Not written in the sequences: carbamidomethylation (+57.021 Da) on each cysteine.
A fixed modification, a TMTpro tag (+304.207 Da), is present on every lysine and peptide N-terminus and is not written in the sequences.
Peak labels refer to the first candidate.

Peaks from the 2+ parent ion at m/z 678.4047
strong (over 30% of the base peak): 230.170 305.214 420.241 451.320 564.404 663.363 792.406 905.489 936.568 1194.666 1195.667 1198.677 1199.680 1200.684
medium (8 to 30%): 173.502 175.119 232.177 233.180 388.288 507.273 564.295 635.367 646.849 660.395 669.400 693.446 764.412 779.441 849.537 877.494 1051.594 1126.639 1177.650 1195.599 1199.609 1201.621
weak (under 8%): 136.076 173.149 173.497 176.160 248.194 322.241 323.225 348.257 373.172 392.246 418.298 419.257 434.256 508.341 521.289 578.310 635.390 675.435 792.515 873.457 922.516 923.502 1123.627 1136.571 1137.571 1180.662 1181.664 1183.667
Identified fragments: 451.320 y1+ +K | 564.404 y2+ +I | 693.446 y3+ +E | 792.515 y4+ +V | 849.537 y5+ +G | 936.568 y6+ +S | 420.241 b1+ +D | 507.273 b2+ +S | 564.295 b3+ +G | 663.363 b4+ +V | 792.406 b5+ +E | 905.489 b6+ +I | 675.435 y3-H2O+ | 392.246 a1+ | 635.367 a4+ | 764.412 a5+ | 877.494 a6+ | 669.400 precursor-H2O++ | 373.172 SGVE internal | 305.214 cleaved tag
First choice: DSGVEIK 0.99
Molecular formula: C47[13C]14H104N10[15N]4O19 | Theoretical neutral mass: 1354.7953 Da | Error: -0.4 ppm | Intensity explained: 48% | Bond coverage: 6 of 6 | Protein: Bromodomain containing 8 (Brd8, A0A8I6ATL0) | Residues: 576-582 | Precursor neutral mass: 1354.795 Da

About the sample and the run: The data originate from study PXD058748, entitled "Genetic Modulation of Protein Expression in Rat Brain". The sample was obtained from Rattus norvegicus. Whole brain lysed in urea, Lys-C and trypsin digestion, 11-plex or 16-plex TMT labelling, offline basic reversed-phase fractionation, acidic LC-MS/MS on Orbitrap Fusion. Sample details: material: whole brain. Cleaved with trypsin. Setup: Orbitrap Fusion, HCD.